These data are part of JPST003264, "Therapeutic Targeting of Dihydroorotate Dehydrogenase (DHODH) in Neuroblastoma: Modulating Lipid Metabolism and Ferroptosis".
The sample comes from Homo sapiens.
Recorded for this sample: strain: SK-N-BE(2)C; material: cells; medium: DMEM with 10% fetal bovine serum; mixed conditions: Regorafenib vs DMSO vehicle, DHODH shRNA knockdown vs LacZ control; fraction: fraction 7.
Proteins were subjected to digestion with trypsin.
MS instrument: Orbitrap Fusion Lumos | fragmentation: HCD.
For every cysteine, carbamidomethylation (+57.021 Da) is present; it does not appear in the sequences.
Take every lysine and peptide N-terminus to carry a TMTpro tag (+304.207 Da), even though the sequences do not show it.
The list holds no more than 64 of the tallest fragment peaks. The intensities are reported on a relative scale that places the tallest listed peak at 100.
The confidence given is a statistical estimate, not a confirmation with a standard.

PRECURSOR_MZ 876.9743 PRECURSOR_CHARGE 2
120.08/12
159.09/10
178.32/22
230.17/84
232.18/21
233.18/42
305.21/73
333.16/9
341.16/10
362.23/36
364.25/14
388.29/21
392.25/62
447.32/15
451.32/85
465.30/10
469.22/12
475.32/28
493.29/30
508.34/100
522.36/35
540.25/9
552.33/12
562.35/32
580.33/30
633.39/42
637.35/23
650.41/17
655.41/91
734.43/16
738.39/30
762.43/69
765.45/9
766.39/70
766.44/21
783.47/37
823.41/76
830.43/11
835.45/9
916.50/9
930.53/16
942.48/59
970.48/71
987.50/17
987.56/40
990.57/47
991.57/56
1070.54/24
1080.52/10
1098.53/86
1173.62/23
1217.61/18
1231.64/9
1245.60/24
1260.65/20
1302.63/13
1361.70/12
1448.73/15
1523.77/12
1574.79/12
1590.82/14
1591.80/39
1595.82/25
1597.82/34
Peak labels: 451.32 [y1+ +K], 508.34 [y2+ +G], 655.41 [y3+ +F], 783.47 [y4+ +Q], 930.53 [y5+ +F], 987.56 [y6+ +G], 1173.62 [y8+ +GE], 1260.65 [y9+ +S], 1361.70 [y10+ +T], 392.25 [b1+ +S], 493.29 [b2+ +T], 580.33 [b3+ +S], 637.35 [b4+ +G], 766.39 [b5+ +E], 823.41 [b6+ +G], 970.48 [b7+ +F], 1098.53 [b8+ +Q], 1245.60 [b9+ +F], 1302.63 [b10+ +G], 765.45 [y4-H2O+], 766.44 [y4-NH3+], 1080.52 [b8-H2O+], 364.25 [a1+], 465.30 [a2+], 552.33 [a3+], 738.39 [a5+], 942.48 [a7+], 1070.54 [a8+], 1217.61 [a9+], 333.16 [int. GFQ], 120.08 [imm(F)], 305.21 [cleaved tag]
Plausible peptides: {"STSGEGFQFGK": "confident"}
Formula: C66[13C]14H123N15[15N]4O24 | Share of listed intensity explained: 59% | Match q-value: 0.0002 | Neutral mass: 1751.934 Da